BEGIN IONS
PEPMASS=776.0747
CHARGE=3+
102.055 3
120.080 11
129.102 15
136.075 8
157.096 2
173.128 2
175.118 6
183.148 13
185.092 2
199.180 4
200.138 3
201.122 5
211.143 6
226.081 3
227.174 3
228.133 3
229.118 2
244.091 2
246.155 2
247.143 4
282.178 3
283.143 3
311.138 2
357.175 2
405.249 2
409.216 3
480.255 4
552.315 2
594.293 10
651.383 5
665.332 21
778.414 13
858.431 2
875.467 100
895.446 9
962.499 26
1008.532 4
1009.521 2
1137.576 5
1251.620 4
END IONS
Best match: KIYFVQ[Deamidated]DIENLSPLANAYAR (confidence 0.95)
Modified residues: deamidation on Q6
Elemental formula: C107H164N26O32
Intensity explained: 92%
Bonds covered: 16 of 19
Protein: Bifunctional phosphoribosylaminoimidazolecarboxamide formyltransferase/IMP cyclohydrolase (DASC09_018750, A0AAV5QJJ6)
Residues whose order the peaks leave open: K1-Y3, Q6-D7
Matched peaks: [(175.118, "y1 +R"), (246.155, "y2 +A"), (409.216, "y3 +Y"), (480.255, "y4 +A"), (594.293, "y5 +N"), (665.332, "y6 +A"), (778.414, "y7 +L"), (875.467, "y8 +P"), (962.499, "y9 +S"), (405.249, "b3 +KIY"), (552.315, "b4 +F"), (651.383, "b5 +V"), (895.446, "b7 +Q[Deamidated]D"), (1008.532, "b8 +I"), (1137.576, "b9 +E"), (1251.620, "b10 +N"), (157.096, "int SP-CO"), (173.128, "int LS-CO"), (183.148, "int PL-CO"), (185.092, "int SP"), (200.138, "int NL-CO"), (201.122, "int LS"), (211.143, "int PL"), (226.081, "int EN-H2O"), (228.133, "int NL"), (229.118, "int VQ[Deamidated]"), (244.091, "int EN"), (247.143, "int FV"), (282.178, "int PLA"), (283.143, "int YF-CO"), (311.138, "int YF"), (357.175, "int IEN"), (102.055, "immonium E"), (120.080, "immonium F"), (136.075, "immonium Y")]

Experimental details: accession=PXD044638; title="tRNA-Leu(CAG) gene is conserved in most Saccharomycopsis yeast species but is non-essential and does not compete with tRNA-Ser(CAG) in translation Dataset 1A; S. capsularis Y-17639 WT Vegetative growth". The sample was sourced from Saccharomycopsis capsularis. Conditions of this sample: strain: NRRL Y-17639; genotype: wild type; material: cells; medium: YPD agar; time: vegetative growth, 3 days. Cleavage enzyme: trypsin. Spectra from Q Exactive. Charge deconvolution was applied to those fragments whose charge was readable.